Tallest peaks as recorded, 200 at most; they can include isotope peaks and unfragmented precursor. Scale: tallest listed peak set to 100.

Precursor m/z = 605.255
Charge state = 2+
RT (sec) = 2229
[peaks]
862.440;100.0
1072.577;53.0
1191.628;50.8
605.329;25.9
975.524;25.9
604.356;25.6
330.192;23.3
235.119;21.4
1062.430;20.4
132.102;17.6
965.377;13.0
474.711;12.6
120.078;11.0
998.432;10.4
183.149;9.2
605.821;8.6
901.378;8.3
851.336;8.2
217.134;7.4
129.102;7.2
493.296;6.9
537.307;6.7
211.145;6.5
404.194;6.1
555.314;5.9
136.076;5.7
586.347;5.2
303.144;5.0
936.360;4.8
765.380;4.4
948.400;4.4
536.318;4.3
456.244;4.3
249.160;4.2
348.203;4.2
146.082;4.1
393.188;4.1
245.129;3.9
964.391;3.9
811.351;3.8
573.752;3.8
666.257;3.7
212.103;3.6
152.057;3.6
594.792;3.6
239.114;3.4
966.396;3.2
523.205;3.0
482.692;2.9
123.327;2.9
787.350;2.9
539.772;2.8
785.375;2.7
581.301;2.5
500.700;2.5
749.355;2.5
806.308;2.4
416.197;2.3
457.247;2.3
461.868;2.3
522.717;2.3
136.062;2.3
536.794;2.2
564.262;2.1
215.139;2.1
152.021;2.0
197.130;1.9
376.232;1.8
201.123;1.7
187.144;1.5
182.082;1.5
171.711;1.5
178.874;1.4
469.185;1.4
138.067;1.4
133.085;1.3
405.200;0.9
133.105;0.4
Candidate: FPNGGAM[Oxidation]DTHF
Match confidence: 99%
Mods: oxidation on M7 | Chemical formula: C53H72N14O17S | Monoisotopic mass: 1208.4921 Da | Intensity explained: 17% | Order taken from the database: G5-A6, M7-D8
Peak assignments: 303.144 (y2); 404.194 (y3); 666.257 (y5); 851.336 (y8); 965.377 (y9); 1062.430 (y10); 245.129 (b2); 416.197 (b4); 806.308 (b8); 522.717 (b10 2+); 901.378 (y9-CH4SO); 998.432 (y10-CH4SO); 523.205 (y10-NH3 2+); 217.134 (a2); 120.078 (immonium F); 405.200 (y3 13C)

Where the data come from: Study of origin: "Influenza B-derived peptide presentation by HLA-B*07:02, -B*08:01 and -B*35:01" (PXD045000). The sample comes from Homo sapiens. Conditions of this sample: strain: C1R.B*35:01; material: B-lymphoblastoid cells; genotype: transfected with HLA-B*35:01; treatment: uninfected; extract: HLA class I peptides immunopurified with W6/32 antibody; fraction: pool 9. The analysis was done without digesting the sample with a protease. Run on Q Exactive.